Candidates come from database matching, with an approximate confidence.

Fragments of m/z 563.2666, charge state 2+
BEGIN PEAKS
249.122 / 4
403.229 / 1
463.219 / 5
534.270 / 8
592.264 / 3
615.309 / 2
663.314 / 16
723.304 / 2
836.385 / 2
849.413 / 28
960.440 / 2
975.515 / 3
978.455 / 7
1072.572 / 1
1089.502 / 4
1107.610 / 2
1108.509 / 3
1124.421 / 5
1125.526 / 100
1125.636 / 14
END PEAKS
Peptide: FEK[+58.0055]EMIDR
Estimated confidence: medium
Other contenders: -
Annotation: 403.229 -> y3 | 534.270 -> y4 | 663.314 -> y5 | 849.413 -> y6 | 978.455 -> y7 | 463.219 -> b3 | 592.264 -> b4 | 723.304 -> b5 | 836.385 -> b6 | 960.440 -> y7-H2O | 249.122 -> a2 | 1125.526 -> precursor

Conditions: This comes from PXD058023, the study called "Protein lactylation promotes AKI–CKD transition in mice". Species: Mus musculus. Sample details: material: kidney. Enzyme used for proteolysis: trypsin. MS instrument: timsTOF Pro. The software merged each recognised isotope cluster into one peak at charge 1.